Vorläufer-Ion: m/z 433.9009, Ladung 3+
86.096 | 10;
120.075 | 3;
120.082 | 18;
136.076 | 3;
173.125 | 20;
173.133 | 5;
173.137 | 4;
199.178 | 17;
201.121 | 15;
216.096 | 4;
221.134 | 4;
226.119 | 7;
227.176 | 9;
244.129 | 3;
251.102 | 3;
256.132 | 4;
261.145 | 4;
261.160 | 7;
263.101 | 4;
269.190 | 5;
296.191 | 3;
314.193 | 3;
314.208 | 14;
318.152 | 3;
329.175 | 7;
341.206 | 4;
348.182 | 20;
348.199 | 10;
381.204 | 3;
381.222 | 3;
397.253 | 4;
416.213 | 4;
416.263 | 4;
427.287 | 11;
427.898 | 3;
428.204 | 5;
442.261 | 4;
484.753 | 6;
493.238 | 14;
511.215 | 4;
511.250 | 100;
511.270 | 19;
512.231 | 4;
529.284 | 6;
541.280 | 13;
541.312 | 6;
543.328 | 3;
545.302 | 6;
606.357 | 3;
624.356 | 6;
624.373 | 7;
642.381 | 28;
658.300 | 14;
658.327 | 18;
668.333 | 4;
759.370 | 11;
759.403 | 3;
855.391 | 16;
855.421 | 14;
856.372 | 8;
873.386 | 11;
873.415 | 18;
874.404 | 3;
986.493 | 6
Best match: SLIINTFYSNK [confident, 99%]
Chemical formula: C60H94N14O18
Precursor error: -4.7 ppm
Backbone bonds with an ion: 8 of 10
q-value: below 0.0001
Order taken from the database: S1-L2, N10-K11
Ion assignments: imm(L/I) at 86.096 | imm(F) at 120.082 | imm(Y) at 136.076 | internal LI-CO at 199.178 | b2 at 201.121 | internal NT at 216.096 | internal LI at 227.176 | y2-NH3 at 244.129 | internal YS at 251.102 | y4²⁺ at 256.132 | y2 at 261.160 | b3 at 314.208 | y3 at 348.182 | b4 at 427.287 | prec-H2O³⁺ at 427.898 | y7-H2O²⁺ at 428.204 | y8-H2O²⁺ at 484.753 | y4-H2O at 493.238 | y4 at 511.250 | y9-H2O²⁺ at 541.280 | b6-H2O at 624.373 | b6 at 642.381 | y5 at 658.327 | y6 at 759.370 | y7-H2O at 855.391 | y7-NH3 at 856.372 | y7 at 873.415 | y8 at 986.493

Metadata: In terms of species, the sample is from Homo sapiens. Sample details: material: induced pluripotent stem cells; strain: 32R1-P32. The proteins were cleaved with trypsin. The measurements were made on TripleTOF 5600.